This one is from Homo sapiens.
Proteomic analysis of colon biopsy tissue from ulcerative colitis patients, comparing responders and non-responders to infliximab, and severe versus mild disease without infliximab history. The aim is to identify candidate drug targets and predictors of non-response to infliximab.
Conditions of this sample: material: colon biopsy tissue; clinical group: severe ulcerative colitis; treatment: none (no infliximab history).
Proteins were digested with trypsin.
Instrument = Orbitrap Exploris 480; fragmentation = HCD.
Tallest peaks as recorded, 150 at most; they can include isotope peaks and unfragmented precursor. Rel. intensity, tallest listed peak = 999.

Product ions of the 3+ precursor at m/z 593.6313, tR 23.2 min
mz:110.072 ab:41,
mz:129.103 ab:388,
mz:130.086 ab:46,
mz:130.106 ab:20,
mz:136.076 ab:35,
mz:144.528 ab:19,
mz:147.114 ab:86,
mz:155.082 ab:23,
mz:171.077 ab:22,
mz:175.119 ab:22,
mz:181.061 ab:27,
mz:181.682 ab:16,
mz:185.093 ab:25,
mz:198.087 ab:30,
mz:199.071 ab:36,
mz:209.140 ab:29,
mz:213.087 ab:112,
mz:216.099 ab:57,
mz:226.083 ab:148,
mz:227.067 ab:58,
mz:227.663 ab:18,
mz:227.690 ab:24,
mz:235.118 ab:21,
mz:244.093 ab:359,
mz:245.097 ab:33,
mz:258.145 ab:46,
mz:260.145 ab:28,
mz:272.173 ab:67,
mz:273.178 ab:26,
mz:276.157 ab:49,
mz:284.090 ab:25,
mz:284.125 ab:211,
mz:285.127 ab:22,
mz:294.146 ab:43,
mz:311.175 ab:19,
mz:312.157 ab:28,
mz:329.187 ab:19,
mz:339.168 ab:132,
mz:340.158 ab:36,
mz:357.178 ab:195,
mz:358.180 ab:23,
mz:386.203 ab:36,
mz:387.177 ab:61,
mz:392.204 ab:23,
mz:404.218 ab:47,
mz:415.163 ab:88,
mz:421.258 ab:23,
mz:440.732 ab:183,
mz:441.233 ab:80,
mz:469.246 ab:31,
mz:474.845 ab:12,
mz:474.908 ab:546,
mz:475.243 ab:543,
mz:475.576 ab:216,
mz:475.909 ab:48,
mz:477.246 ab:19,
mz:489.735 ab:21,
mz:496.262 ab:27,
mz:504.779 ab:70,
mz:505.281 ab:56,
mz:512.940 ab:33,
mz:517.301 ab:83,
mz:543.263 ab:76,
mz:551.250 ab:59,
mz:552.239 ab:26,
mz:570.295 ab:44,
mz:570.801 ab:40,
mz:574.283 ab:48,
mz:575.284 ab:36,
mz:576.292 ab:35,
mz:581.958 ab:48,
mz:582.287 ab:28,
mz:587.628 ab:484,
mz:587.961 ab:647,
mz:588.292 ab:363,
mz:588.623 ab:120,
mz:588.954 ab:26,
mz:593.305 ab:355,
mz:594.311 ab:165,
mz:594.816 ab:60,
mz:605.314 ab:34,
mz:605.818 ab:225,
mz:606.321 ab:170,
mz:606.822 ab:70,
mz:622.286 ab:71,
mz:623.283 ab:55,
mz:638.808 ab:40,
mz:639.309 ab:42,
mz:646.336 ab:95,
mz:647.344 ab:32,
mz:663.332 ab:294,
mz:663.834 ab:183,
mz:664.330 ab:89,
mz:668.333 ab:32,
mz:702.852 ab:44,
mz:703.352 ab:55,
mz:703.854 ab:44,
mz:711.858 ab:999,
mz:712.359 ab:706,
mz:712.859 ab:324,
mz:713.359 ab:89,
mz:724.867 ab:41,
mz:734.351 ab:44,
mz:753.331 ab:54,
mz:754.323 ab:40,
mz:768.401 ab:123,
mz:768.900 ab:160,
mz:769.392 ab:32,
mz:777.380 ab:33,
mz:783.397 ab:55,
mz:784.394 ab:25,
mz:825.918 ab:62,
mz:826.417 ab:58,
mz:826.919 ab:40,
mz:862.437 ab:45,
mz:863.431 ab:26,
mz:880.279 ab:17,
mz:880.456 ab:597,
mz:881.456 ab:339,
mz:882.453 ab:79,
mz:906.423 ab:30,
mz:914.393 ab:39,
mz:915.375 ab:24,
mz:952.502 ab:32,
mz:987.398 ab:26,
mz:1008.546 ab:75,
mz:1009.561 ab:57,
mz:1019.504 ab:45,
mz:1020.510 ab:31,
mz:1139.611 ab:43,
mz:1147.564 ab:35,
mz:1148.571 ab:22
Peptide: QDLPDAMKPHEIQEK
Confidence: high
Monoisotopic mass: 1777.8669 Da | Bond coverage: 13 of 14 | Source protein: ADP-ribosylation factor 6 (ARF6, P62330) | Protein positions: 124-138 | Order not shown by the fragments: H10-E11
Labelled peaks:
- immonium H, 110.072
- y1-H2O, 129.103
- y1-NH3, 130.086
- y1-H2O isotope, 130.106
- y1, 147.114
- internal-PD-CO, 185.093
- internal-PD, 213.087
- a2, 216.099
- b2-H2O, 226.083
- b2-NH3, 227.067
- internal-PH, 235.118
- b2, 244.093
- b2 isotope, 245.097
- y2-H2O, 258.145
- internal-MK, 260.145
- y2, 276.157
- internal-PDA, 284.125
- internal-PDA isotope, 285.127
- a3, 329.187
- b3-H2O, 339.168
- b3, 357.178
- b3 isotope, 358.180
- y3-H2O, 386.203
- y6^2+, 392.204
- y3, 404.218
- internal-PDAM, 415.163
- y7^2+, 440.732
- y7^2+ isotope, 441.233
- y12^3+, 474.908
- y12^3+ isotope, 475.243
- y12^3+ 2nd isotope, 475.576
- y12^3+ 3rd isotope, 475.909
- internal-PHEI, 477.246
- b9-H2O^2+, 489.735
- y8-NH3^2+, 496.262
- y8^2+, 504.779
- y8^2+ isotope, 505.281
- y4, 517.301
- internal-PDAMK, 543.263
- b5-H2O, 551.250
- y9^2+, 570.295
- y9^2+ isotope, 570.801
- prec-H2O^3+, 587.628
- prec-NH3^3+, 587.961
- prec-NH3^3+ isotope, 588.292
- prec-NH3^3+ 2nd isotope, 588.623
- prec-NH3^3+ 3rd isotope, 588.954
- y10^2+, 605.818
- y10^2+ isotope, 606.321
- y10^2+ 2nd isotope, 606.822
- b6-H2O, 622.286
- y11^2+, 663.332
- y11^2+ isotope, 663.834
- y11^2+ 2nd isotope, 664.330
- y12-H2O^2+, 702.852
- y12-NH3^2+, 703.352
- y12-NH3^2+ isotope, 703.854
- y12^2+, 711.858
- y12^2+ isotope, 712.359
- y12^2+ 2nd isotope, 712.859
- y12^2+ 3rd isotope, 713.359
- internal-PHEIQE, 734.351
- b7-H2O, 753.331
- y13^2+, 768.401
- y13^2+ isotope, 768.900
- y6, 783.397
- y6 isotope, 784.394
- y14^2+, 825.918
- y14^2+ isotope, 826.417
- y14^2+ 2nd isotope, 826.919
- y7-H2O, 862.437
- y7, 880.456
- y7 isotope, 881.456
- y7 2nd isotope, 882.453
- y8, 1008.546